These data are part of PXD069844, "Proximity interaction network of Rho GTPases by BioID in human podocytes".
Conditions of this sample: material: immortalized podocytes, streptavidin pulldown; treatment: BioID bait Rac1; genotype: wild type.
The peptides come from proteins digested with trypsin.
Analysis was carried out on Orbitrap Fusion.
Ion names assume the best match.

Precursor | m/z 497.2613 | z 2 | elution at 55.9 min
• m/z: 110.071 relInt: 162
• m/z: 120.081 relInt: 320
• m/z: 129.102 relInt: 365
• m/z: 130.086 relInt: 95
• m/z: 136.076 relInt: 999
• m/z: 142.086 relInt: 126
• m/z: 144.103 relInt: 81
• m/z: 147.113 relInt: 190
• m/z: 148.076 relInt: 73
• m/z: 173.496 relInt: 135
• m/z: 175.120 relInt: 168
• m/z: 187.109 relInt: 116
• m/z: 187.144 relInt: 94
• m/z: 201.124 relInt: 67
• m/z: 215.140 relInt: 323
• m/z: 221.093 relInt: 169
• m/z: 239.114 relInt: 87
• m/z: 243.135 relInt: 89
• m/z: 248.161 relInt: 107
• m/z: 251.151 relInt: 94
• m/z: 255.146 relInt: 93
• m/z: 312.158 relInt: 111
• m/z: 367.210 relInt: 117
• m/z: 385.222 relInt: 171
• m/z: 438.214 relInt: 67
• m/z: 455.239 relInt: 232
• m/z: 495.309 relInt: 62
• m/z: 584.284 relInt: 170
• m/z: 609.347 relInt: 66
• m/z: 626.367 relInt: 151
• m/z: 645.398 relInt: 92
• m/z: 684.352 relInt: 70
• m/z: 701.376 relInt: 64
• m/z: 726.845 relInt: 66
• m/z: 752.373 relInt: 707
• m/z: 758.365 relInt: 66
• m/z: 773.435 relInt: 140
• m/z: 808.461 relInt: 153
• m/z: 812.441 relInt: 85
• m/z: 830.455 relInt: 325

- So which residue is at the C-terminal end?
  K = lysine.

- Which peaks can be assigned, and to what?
  110.071 (H immonium) | 120.081 (F immonium) | 129.102 (y1-H2O) | 130.086 (y1-NH3) | 136.076 (Y immonium) | 147.113 (y1) | 221.093 (b2) | 239.114 (int HT) | 248.161 (y2) | 251.151 (int IH) | 367.210 (y3-H2O) | 385.222 (y3) | 626.367 (y5) | 773.435 (y6) | 812.441 (y7-H2O) | 830.455 (y7)

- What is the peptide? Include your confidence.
  YGFQIHTK
ID confidence: 99%
Lower-ranked matches: none

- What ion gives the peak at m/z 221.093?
  The peak at m/z 221.093 belongs to b2, i.e. the first 2 residues (YG), charge 1+.